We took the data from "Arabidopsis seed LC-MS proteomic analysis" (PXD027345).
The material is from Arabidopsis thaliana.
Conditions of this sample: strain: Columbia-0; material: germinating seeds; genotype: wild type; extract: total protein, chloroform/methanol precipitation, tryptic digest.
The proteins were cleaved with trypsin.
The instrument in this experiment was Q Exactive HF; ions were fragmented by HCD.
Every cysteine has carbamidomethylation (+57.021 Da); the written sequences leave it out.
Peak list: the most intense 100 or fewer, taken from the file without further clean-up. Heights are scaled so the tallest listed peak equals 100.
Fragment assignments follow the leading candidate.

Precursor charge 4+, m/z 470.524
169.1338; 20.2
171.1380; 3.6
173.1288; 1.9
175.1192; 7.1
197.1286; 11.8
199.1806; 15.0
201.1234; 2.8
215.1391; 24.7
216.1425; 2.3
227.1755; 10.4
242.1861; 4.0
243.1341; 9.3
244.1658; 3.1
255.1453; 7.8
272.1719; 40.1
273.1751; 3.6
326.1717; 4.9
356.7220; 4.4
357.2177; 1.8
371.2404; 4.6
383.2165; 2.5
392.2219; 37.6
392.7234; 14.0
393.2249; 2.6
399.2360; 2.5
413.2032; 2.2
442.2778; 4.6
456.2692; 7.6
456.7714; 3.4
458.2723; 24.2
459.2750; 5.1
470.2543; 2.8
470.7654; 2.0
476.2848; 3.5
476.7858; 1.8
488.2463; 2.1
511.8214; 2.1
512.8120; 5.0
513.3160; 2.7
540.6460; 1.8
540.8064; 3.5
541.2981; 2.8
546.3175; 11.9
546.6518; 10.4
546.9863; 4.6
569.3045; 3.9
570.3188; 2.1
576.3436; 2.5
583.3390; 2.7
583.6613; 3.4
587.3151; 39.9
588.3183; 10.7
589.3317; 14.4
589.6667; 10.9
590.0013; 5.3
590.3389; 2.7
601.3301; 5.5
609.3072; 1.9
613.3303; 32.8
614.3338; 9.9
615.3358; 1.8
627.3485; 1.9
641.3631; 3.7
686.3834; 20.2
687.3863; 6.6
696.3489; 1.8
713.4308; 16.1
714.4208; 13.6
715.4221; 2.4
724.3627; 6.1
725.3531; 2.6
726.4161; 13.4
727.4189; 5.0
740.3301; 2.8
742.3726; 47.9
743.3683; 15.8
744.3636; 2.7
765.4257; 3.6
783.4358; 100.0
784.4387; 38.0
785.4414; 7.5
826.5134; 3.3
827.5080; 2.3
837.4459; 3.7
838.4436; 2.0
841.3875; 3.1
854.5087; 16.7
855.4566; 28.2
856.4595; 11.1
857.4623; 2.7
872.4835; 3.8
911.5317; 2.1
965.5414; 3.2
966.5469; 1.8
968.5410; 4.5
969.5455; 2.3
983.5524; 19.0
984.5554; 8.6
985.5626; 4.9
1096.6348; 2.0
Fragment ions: 175.1192: y1, 272.1719: y2, 371.2404: y3, 458.2723: y4, 587.3151: y5, 686.3834: y6, 783.4358: y7, 392.2219: y7++, 911.5317: y8, 456.2692: y8++, 512.8120: y9++, 570.3188: y10++, 546.3175: y14+++, 589.3317: y15+++, 243.1341: b2, 641.3631: b5, 855.4566: b7, 968.5410: b8, 1096.6348: b9, 255.1453: y2-NH3, 569.3045: y5-H2O, 765.4257: y7-H2O, 383.2165: y7-H2O++, 837.4459: b7-H2O, 215.1391: a2, 169.1338: int PV-CO, 197.1286: int PV, 242.1861: int IK, 326.1717: int PVE, 399.2360: int ELR, 413.2032: int PVES, 216.1425: a2 13C, 273.1751: y2 13C, 392.7234: y7++ 13C, 393.2249: y7++ 13C2, 456.7714: y8++ 13C, 459.2750: y4 13C, 513.3160: y9++ 13C, 546.6518: y14+++ 13C, 546.9863: y14+++ 13C2, 588.3183: y5 13C, 589.6667: y15+++ 13C, 590.0013: y15+++ 13C2, 590.3389: y15+++ 13C3, 687.3863: y6 13C, 784.4387: y7 13C, 785.4414: y7 13C2, 838.4436: b7-H2O 13C, 856.4595: b7 13C, 857.4623: b7 13C2, 969.5455: b8 13C
Putative peptide: LELREVDIKPVESVPR, probability 0.99
Modified residues: none
Elemental formula: C83H143N23O26
Calculated mass: 1878.0575 Da
Protein match: Oil body-associated protein 1A (OBAP1A, Q9ZVY7)
Taxon: Arabidopsis thaliana
Precursor neutral mass: 1878.067 Da
Residues whose order the peaks leave open: L3-E5